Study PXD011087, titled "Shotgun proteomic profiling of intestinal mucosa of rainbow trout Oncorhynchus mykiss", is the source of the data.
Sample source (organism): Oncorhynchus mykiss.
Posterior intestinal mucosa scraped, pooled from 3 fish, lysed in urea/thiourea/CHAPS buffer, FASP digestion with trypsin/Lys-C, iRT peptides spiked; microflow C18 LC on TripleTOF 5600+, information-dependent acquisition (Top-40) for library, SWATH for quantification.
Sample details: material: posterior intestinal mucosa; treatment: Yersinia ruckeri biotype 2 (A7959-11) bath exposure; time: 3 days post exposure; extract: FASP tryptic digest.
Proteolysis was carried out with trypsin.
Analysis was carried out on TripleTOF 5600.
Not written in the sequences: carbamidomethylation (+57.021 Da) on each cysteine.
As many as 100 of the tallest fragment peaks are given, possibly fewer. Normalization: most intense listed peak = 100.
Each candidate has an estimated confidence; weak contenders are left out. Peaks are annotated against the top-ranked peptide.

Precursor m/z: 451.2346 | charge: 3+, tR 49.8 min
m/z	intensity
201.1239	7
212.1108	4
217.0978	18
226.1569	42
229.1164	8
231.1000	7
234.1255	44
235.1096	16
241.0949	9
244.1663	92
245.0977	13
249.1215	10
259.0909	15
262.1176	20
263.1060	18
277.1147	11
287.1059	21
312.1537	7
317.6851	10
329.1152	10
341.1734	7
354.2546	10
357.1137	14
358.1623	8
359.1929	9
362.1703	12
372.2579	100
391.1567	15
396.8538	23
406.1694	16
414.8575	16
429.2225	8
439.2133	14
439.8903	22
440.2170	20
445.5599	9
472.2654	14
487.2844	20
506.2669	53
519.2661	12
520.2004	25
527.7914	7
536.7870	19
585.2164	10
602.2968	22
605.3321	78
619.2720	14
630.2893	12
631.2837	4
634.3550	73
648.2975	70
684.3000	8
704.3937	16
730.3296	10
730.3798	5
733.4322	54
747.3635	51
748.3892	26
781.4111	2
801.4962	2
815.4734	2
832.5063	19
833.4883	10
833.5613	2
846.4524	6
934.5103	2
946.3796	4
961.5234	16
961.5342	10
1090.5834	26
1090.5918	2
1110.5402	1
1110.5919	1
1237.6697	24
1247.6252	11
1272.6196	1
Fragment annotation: y3 372.2579, y4 487.2844, y5 634.3550, y5^2+ 317.6851, y6 733.4322, y7 832.5063, y8 961.5342, y9 1090.5834, y10 1237.6697, b2 262.1176, b3 391.1567, b4 520.2004, b5 619.2720, y7-NH3 815.4734, y8-H2O^2+ 472.2654, y9-H2O^2+ 536.7870, a2 234.1255, parent-NH3^3+ 445.5599, EEV internal 358.1623, VFD internal 362.1703
Candidate: NFEEVVFDPKK
Probability correct: 99%
Modifications: none
Calculated monoisotopic mass: 1350.6820 Da
Share of listed intensity explained: 36%
Cleavages seen: 8 of 10